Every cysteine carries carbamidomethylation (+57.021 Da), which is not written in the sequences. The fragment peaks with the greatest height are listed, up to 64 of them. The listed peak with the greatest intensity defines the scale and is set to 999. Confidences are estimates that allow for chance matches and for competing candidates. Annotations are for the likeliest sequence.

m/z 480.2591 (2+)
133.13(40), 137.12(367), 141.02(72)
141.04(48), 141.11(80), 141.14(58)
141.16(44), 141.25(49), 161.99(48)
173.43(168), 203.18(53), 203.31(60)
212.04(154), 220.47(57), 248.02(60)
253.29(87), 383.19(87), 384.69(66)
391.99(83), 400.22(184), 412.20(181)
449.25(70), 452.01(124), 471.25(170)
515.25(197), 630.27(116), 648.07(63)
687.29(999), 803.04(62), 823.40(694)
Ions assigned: 383.19 is y3-NH3; 400.22 is y3; 412.20 is y7(2+); 515.25 is y4; 630.27 is y5; 687.29 is y6; 823.40 is y7
Best match: K[+8.0142]K[+8.0142]GDDQSR[+10.0083]
Confidence: 0.99
Mods: a heavy SILAC label on K1, a heavy SILAC label on K2 and a heavy SILAC label on R8 | Formula: C18[13C]18H64N6[15N]8O15 | Calculated mass: 958.5042 Da | Precursor mass error: -0.6 ppm | Intensity explained: 54% | Cleavages seen: 5 of 7 | Precursor neutral mass: 958.504 Da | Residues the ladder does not order: Q6-R8

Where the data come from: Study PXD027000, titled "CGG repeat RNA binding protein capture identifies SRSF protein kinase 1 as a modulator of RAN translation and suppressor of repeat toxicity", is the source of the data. The sample analysed here came from Homo sapiens. Conditions of this sample: strain: HEK293T; material: cells; extract: FLAG pull-down of PP7-tagged RNA. The enzyme used for digestion was trypsin. Spectra were recorded on Orbitrap Fusion using HCD fragmentation.